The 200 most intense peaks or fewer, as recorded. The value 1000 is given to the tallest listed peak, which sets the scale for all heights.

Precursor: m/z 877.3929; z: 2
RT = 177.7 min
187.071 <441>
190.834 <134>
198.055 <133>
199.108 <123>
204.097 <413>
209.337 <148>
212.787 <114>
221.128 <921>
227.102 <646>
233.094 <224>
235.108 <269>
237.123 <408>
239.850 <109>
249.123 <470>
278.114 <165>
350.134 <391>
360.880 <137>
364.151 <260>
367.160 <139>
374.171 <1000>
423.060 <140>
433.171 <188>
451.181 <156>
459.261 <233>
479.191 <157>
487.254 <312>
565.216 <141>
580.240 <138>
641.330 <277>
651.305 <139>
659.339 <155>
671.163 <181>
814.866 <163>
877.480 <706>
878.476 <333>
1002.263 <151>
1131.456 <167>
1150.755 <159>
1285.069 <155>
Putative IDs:
1) TFDSFMPEFIATYNA (confidence 90%)
Mods: none | Formula: C82H112N16O25S | Monoisotopic mass: 1752.7705 Da | Mass error: +0.4 ppm | Share of listed intensity explained: 47% | Bonds covered: 5 of 14 | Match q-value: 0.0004 | From protein: NmrA-like domain-containing protein (CT1084, Q8KDG6) | Location: 281-295 | Protein's organism: Chlorobaculum tepidum | Precursor neutral mass: 1752.771 Da
Explained peaks: 374.17 internal PEF | 221.13 a2 | 249.12 b2 | 187.07 y2-NH3 | 204.10 y2 | 350.13 y3-NH3 | 487.25 internal PEFI | 364.15 b3 | 433.17 b4-H2O | 451.18 b4 | 659.34 internal PEFIAT | 367.16 y3 | 580.24 b5-H2O

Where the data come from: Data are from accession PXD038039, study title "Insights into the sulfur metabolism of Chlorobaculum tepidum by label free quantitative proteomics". Sampled organism(s): Chlorobaculum tepidum TLS. Sample details: material: whole cell lysate; time: 20 hours post incubation. Digestion protease: trypsin. Fragmented by HCD.